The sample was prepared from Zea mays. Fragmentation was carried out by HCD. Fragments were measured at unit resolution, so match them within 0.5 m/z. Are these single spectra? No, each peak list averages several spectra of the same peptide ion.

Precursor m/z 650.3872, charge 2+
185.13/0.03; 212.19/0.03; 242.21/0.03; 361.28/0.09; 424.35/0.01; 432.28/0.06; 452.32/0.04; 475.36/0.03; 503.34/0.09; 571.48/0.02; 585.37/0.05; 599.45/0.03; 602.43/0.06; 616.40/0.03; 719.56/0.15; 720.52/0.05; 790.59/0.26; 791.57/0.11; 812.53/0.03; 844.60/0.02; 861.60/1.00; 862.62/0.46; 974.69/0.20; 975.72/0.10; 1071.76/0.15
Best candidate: DIPIAAVNFVLK - fairly confident
PTMs: none
Elemental formula: C62H102N14O16
Calculated mass: 1298.7598 Da
Fragment matches: 212.19 = b2-NH3; 242.21 = y2-H2O; 602.43 = y5-H2O; 719.56 = y6; 720.52 = y6 iso1; 790.59 = y7; 791.57 = y7 iso1; 844.60 = y8-NH3; 861.60 = y8; 862.62 = y8 iso1; 974.69 = y9; 975.72 = y9 iso1; 1071.76 = y10